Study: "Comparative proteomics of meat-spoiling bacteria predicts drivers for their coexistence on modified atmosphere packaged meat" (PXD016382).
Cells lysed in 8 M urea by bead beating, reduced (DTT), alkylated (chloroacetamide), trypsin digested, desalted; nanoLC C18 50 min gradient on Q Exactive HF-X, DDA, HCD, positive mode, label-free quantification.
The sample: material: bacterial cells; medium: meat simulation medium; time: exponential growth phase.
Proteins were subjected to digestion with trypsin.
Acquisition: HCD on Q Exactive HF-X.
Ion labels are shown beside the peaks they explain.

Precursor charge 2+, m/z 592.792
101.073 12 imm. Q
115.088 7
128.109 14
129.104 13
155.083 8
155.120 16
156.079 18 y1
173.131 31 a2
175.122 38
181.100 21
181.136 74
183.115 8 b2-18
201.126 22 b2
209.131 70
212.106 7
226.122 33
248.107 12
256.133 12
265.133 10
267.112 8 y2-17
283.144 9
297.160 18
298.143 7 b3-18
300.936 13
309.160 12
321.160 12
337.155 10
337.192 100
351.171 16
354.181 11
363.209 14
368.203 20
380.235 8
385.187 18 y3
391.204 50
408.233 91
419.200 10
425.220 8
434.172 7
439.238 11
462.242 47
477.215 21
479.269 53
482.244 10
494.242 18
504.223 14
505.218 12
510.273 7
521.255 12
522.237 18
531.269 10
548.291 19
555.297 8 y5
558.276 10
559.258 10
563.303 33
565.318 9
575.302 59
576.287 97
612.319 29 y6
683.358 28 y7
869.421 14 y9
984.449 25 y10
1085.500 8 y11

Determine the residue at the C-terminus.
Histidine, i.e. H.

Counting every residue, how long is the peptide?
A total of 12 residues.

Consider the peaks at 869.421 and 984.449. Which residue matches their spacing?
The separation is 115.028, consistent with aspartate (D) at residue mass 115.027.

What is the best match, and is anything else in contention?
1) VTDGEAGGITQH: 0.99

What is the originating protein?
Translation initiation factor IF-2 (infB, A0A1D2K5S3, Brochothrix thermosphacta), residues 302 to 313.

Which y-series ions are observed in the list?
y1, y3, y5, y6, y7, y9, y10 and y11.

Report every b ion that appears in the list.
b2.

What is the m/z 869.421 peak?
m/z 869.421: y9, the last 9 residues (GEAGGITQH), charge 1+.